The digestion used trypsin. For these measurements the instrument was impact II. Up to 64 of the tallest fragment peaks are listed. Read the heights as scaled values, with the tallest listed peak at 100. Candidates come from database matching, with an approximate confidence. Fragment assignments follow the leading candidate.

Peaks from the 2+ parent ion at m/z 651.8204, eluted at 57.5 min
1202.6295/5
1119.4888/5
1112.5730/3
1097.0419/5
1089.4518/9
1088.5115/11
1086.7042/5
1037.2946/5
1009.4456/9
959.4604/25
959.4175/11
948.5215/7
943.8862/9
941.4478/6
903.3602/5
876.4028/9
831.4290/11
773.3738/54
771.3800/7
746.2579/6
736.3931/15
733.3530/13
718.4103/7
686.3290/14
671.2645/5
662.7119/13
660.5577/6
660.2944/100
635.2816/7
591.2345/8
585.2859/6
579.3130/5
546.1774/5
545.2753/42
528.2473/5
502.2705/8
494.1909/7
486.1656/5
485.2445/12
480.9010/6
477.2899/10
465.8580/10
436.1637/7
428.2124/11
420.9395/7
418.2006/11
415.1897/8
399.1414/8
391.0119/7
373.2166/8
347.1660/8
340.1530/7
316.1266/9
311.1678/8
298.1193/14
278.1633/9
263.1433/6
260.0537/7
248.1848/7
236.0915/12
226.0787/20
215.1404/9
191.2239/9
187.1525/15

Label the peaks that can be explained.
347.1660 -> y(3), 545.2753 -> y(5), 660.2944 -> y(6), 773.3738 -> y(7), 959.4604 -> y(8), 1088.5115 -> y(9), 215.1404 -> b(2), 528.2473 -> y(5)-NH3, 941.4478 -> y(8)-H2O

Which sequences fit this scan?
1. TLEWIDTPDGR, 0.99

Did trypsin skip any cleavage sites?
No missed cleavages.

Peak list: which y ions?
y3, y5, y6, y7, y8 and y9.

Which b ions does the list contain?
b2.